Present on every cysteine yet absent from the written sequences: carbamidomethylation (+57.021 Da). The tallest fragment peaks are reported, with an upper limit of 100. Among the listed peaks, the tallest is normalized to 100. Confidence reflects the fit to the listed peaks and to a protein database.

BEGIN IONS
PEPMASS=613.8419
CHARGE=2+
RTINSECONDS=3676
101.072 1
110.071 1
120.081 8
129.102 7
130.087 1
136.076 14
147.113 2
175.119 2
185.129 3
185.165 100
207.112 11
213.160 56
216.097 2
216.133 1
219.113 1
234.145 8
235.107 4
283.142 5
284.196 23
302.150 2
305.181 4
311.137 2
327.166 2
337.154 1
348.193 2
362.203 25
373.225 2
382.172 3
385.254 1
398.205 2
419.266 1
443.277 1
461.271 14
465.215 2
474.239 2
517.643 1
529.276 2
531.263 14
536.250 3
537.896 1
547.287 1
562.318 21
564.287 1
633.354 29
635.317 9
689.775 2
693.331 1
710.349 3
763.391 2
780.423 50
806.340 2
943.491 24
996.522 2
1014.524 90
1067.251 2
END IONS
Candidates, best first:
1. VIAYFATVGASK [99%]
Modified residues: none
Molecular formula: C58H91N13O16
Mass error: -1.2 ppm
Explained intensity: 88%
Bonds covered: 10 of 11
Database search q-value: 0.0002
Precursor neutral mass: 1225.669 Da
Order not shown by the fragments: V1-I2
Peaks accounted for: y1 = 147.11 | y2 = 234.15 | y3 = 305.18 | y4 = 362.20 | y5 = 461.27 | y6 = 562.32 | y7 = 633.35 | y8 = 780.42 | y9 = 943.49 | y10 = 1014.52 | b2 = 213.16 | b3 = 284.20 | y1-H2O = 129.10 | y1-NH3 = 130.09 | y2-H2O = 216.13 | y8-NH3 = 763.39 | y10-H2O = 996.52 | a2 = 185.17 | internal IA = 185.13 | internal AY-CO = 207.11 | internal GAS = 216.10 | internal FA = 219.11 | internal AY = 235.11 | internal YF-CO = 283.14 | internal YF = 311.14 | internal IAY = 348.19 | immonium F = 120.08 | immonium Y = 136.08

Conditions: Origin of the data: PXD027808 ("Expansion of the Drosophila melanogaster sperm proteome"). The sample is from Drosophila melanogaster. Experimental condition: strain: w1118; material: sperm from seminal vesicles; time: 7 days old; medium: cornmeal medium. The sample was digested using trypsin. What were the spectra measured on? Q Exactive.